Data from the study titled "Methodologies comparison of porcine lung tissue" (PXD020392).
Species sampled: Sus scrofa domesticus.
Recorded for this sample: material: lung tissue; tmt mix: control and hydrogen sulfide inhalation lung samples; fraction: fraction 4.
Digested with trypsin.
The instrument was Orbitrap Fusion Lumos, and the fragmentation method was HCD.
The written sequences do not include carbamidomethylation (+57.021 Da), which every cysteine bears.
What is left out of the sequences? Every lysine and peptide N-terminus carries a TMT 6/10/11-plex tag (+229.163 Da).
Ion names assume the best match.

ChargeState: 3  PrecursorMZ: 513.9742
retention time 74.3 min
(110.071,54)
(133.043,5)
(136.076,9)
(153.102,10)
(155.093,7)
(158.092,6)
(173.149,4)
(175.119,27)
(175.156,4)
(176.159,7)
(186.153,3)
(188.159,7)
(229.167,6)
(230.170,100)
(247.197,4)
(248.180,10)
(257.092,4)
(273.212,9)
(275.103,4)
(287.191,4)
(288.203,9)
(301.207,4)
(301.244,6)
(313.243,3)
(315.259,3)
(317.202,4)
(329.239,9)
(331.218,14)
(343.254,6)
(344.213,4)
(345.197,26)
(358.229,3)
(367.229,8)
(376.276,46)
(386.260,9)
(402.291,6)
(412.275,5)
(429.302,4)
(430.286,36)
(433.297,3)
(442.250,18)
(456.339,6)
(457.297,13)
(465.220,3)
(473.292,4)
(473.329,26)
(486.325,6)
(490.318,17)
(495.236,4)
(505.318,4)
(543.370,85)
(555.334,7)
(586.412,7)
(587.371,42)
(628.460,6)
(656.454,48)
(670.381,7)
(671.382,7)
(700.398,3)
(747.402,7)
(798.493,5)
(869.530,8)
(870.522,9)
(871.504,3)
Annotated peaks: 376.276 -> y1 | 490.318 -> y2 | 587.371 -> y3 | 747.402 -> y4 | 331.218 -> b1 | 430.286 -> b2 | 543.370 -> b3 | 656.454 -> b4 | 473.292 -> y2-17 | 412.275 -> b2-18 | 402.291 -> a2 | 628.460 -> a4 | 110.071 -> Imm-H | 133.043 -> Imm-C(cam) | 230.170 -> whole tag
Interpretation: TVLIHCPNK (99%)
Mods: only the fixed ones
Monoisotopic mass: 1538.9009 Da
Precursor error: -0.1 ppm
Explained intensity: 57%
Bond coverage: 8 of 8
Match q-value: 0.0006
Observed mass: 1538.901 Da
Residues whose order the peaks leave open: none